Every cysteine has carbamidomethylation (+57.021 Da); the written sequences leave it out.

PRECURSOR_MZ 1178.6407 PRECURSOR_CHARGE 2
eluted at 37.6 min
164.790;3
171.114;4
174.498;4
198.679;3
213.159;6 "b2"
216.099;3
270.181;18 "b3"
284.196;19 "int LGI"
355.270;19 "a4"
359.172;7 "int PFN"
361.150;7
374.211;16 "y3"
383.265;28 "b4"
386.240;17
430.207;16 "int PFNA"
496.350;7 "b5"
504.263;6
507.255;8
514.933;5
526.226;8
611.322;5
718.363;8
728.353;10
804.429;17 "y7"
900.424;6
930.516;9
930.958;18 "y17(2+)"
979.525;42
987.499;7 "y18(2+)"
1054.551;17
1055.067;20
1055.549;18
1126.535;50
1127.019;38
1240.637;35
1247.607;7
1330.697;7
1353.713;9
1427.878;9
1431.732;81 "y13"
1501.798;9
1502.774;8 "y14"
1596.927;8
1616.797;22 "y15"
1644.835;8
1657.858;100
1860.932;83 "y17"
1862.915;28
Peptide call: VLGILPFNAPSCGLITLTDAQR
Confidence: 0.90
Modifications: only the fixed ones | Calculated monoisotopic mass: 2355.2621 Da | Precursor error: +2.0 ppm | Protein: Ski-like protein (SKIL, P12757) | Location: 207-228 | Taxon: Homo sapiens | Neutral mass: 2355.267 Da

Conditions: The sample derives from Homo sapiens. Recorded for this sample: run type: fraction series; strain: Hep3B; material: cells; health: hepatocellular carcinoma; method: Q Exactive, data-dependent LC-MS/MS; fraction: fraction 21. Acquired with HCD fragmentation.